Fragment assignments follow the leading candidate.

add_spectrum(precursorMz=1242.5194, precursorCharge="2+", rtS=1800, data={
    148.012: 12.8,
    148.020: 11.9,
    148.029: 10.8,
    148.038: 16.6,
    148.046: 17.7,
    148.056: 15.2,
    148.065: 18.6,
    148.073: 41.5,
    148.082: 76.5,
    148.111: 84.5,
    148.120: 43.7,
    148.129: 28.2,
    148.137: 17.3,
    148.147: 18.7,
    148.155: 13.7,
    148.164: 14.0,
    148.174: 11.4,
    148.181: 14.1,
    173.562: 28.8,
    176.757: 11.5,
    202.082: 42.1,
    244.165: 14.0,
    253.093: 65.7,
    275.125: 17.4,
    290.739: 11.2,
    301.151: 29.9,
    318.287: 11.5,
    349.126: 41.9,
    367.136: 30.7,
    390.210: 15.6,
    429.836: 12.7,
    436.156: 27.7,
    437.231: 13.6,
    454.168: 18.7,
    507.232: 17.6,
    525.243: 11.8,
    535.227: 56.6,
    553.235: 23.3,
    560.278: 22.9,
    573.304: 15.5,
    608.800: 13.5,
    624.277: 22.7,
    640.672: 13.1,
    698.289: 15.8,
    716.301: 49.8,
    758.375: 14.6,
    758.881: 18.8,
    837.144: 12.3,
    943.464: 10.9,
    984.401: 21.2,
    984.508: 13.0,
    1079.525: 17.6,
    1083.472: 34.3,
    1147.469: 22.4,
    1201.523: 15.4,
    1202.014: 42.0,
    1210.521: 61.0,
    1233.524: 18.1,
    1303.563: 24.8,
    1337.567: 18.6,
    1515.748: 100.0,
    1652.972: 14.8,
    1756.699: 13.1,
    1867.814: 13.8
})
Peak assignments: 390.210 is y3 +SQR, 624.277 is y5 +M[+15.9949]S, 984.401 is y9, 1147.469 is y10 +Y, 1303.563 is y12 +GV, 253.093 is b2 +HD, 367.136 is b3 +N, 454.168 is b4 +S, 553.235 is b5 +V, 716.301 is b6 +Y, 1337.567 is b12, 560.278 is y5-CH4SO, 1083.472 is y10-CH4SO, 1867.814 is y17-CH4SO, 349.126 is b3-H2O, 436.156 is b4-H2O, 535.227 is b5-H2O, 698.289 is b6-H2O, 525.243 is a5, 1210.521 is precursor-CH4SO^2, 1233.524 is precursor-H2O^2, 301.151 is internal NSV
Top hit: HDNSVYTSNYGVYGSTDM[+15.9949]SSQR
Confidence: 90%
Also possible: -
Modified residues: oxidation on M18 | Chemical formula: C102H150N30O41S | Theoretical neutral mass: 2483.0295 Da | Precursor mass error: -2.1 ppm | Bond coverage: 10 of 21 | Precursor neutral mass: 2483.024 Da

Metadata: Proteins were subjected to digestion with trypsin. These spectra were measured on Orbitrap Fusion.